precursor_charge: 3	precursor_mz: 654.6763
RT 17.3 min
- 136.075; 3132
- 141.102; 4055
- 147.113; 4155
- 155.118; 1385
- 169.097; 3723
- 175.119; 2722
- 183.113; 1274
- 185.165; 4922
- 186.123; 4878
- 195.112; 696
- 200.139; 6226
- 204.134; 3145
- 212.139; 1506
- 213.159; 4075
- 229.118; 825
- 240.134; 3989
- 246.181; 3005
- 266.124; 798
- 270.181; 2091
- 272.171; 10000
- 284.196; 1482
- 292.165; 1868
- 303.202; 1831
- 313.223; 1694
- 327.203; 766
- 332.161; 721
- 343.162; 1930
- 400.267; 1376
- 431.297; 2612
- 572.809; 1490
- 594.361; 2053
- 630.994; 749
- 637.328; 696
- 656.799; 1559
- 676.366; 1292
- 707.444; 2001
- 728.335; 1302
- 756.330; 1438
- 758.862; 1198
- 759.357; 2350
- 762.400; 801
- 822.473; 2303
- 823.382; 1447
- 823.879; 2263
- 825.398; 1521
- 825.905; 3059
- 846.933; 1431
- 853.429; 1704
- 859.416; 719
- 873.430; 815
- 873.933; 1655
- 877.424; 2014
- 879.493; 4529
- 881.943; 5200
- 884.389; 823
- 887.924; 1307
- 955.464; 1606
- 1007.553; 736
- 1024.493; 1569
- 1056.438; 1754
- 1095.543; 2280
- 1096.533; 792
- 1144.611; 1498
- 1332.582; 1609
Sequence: AKLDNFEHQGDIYKVK(cam)
Chance of being right: 0.60
Also possible: AKLDNFEHQGDIYK(cam)VK (0.15)
Marked peaks (first sequence): y1 +K(cam) at 204.13, y2 +V at 303.20, y3 +K at 431.30, y4 +Y at 594.36, y5 +I at 707.44, y6 +D at 822.47, y7 +G at 879.49, y8 +Q at 1007.55, y9 +H at 1144.61, y9 2+ at 572.81, y10 2+ +E at 637.33, y13 2+ +DNF at 825.40, y14 2+ +L at 881.94, y15 3+ +K at 630.99, b2 +AK at 200.14, b3 +L at 313.22, b8 at 955.46, y1-H2O at 186.12, y14-NH3 2+ at 873.43, b2-NH3 at 183.11, internal LDN at 343.16, imm. Y at 136.08, y14-NH3 2+ isotope at 873.93

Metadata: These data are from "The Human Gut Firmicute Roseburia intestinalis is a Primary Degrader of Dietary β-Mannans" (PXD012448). The sample was prepared from Roseburia intestinalis L1-82. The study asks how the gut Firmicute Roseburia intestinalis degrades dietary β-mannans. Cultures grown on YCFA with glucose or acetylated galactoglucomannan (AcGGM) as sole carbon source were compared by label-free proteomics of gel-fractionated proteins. Digest: trypsin. Fragmentation by HCD; spectra measured on Q Exactive.